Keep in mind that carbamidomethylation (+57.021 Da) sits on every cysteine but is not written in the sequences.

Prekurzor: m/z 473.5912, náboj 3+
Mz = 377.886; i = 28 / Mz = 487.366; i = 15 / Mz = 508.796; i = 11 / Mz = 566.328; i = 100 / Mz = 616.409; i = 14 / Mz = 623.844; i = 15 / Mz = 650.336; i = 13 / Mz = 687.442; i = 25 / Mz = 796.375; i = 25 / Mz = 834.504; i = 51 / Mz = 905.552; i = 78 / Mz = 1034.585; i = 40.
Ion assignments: 377.89 is y10^3+ | 487.37 is y4 | 508.80 is y9-H2O^2+ | 566.33 is y10^2+ | 616.41 is y5 | 623.84 is y11^2+ | 687.44 is y6 | 834.50 is y7 | 905.55 is y8 | 1034.59 is y9
ID: ATDPEAFAELKVK
Certainty: 99%
Cleavages seen: 8 of 12
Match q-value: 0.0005
Measured neutral mass: 1417.752 Da
Cleavage: one end was not made by the enzyme
Stretches of unproven order: A1-T2, L10-K13

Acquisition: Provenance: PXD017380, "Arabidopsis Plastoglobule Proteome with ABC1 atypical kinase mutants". Sampled organism(s): Arabidopsis thaliana. Conditions of this sample: strain: Col-0; time: 2.5 weeks growth; medium: soil, 16 hour photoperiod. The enzyme used for digestion was trypsin. MS/MS acquired on Q Exactive.